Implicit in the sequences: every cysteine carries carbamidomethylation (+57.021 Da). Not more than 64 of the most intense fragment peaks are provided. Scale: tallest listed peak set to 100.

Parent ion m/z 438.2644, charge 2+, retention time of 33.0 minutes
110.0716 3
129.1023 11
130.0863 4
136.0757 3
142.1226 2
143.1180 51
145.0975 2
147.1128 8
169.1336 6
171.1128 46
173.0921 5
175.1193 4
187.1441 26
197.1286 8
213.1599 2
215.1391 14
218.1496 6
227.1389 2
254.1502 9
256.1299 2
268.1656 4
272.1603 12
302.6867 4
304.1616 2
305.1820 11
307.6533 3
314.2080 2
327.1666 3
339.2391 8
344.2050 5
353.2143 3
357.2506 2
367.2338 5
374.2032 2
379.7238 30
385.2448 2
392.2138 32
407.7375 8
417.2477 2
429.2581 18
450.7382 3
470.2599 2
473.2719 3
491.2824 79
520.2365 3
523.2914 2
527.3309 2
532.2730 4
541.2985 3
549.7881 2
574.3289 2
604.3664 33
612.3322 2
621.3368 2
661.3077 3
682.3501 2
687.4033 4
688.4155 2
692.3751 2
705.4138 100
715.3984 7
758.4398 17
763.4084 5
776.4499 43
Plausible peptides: {"VATIVSSAK": 0.99}
Formula: C38H70N10O13
Theoretical neutral mass: 874.5124 Da
Bond coverage: 8 of 8
Taxon: Homo sapiens
Neutral mass: 874.514 Da
Order not fixed by the main ion series: none
Interpreted peaks: 705.4138 is y7; 491.2824 is y5; 143.1180 is a2; 171.1128 is b2; 776.4499 is y8; 604.3664 is y6; 392.2138 is y4; 379.7238 is y8-18^2+; 187.1441 is int TI-28; 429.2581 is prec-18^2+; 758.4398 is y8-18; 215.1391 is int TI; 272.1603 is b3; 305.1820 is y3; 129.1023 is y1-18; 254.1502 is b3-18; 147.1128 is y1; 197.1286 is int TI-18; 218.1496 is y2; 344.2050 is y7-18^2+; 173.0921 is int AT; 367.2338 is b4-18; 687.4033 is y7-18; 302.6867 is y6^2+; 130.0863 is y1-17; 473.2719 is y5-18; 353.2143 is y7^2+; 385.2448 is b4; 314.2080 is int TIV; 374.2032 is y4-18; 357.2506 is a4; 213.1599 is int IV; 145.0975 is int AT-28

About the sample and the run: The sample originates from Homo sapiens. Note that fragmentation was by HCD.